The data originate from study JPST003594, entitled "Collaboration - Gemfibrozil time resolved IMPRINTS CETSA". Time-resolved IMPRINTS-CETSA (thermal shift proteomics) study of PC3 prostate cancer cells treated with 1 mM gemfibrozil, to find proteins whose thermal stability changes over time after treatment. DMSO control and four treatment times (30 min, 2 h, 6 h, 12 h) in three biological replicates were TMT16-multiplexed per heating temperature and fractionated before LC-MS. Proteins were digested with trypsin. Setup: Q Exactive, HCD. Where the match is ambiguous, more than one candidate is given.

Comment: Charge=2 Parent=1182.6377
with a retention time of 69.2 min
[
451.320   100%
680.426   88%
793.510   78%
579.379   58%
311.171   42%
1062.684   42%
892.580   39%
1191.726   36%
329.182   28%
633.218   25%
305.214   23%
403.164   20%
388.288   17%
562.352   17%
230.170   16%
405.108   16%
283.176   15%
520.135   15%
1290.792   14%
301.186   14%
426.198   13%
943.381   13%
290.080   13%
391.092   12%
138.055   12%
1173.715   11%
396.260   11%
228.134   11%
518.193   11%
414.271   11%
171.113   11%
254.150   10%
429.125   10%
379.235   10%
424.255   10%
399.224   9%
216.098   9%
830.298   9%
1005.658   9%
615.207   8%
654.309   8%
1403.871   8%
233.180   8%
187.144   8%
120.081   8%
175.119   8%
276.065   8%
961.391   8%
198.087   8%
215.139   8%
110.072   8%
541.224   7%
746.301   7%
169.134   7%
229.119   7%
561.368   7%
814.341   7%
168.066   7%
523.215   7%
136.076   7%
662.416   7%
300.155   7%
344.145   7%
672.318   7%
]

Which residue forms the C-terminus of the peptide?
Lysine, symbol K.

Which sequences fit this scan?
LGGTIDDC[+57.0215]ELVEGLVLTQK[+304.2071] [very strong]

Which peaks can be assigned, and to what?
451.32: y1
579.38: y2
680.43: y3
793.51: y4
892.58: y5
1005.66: y6
1062.68: y7
1191.73: y8
1290.79: y9
1403.87: y10
171.11: b2
228.13: b3
329.18: b4
672.32: b7
961.39: b9
561.37: y2-H2O
562.35: y2-NH3
662.42: y3-H2O
1173.72: y8-H2O
311.17: b4-H2O
424.26: b5-H2O
654.31: b7-H2O
814.34: b8-H2O
943.38: b9-H2O
301.19: a4
187.14: int(TI-CO)
198.09: int(GGT-H2O)
215.14: int(TI)
216.10: int(GGT)
229.12: int(ID)
276.07: int(DC[+57.0215])
290.08: int(C[+57.0215]E)
300.16: int(EGL)
344.15: int(IDD)
391.09: int(DDC[+57.0215])
399.22: int(LVEG)
403.16: int(C[+57.0215]EL)
405.11: int(DC[+57.0215]E)
518.19: int(DC[+57.0215]EL)
520.14: int(DDC[+57.0215]E)
305.21: intact tag

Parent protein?
T-complex protein 1 subunit delta (CCT4, P50991), residues 214 to 232.

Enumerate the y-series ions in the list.
y1, y2, y3, y4, y5, y6, y7, y8, y9 and y10.

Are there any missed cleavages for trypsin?
No missed cleavages.

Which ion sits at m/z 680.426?
Peak m/z 680.426 -> y3: the last 3 residues (TQK), charge 1+.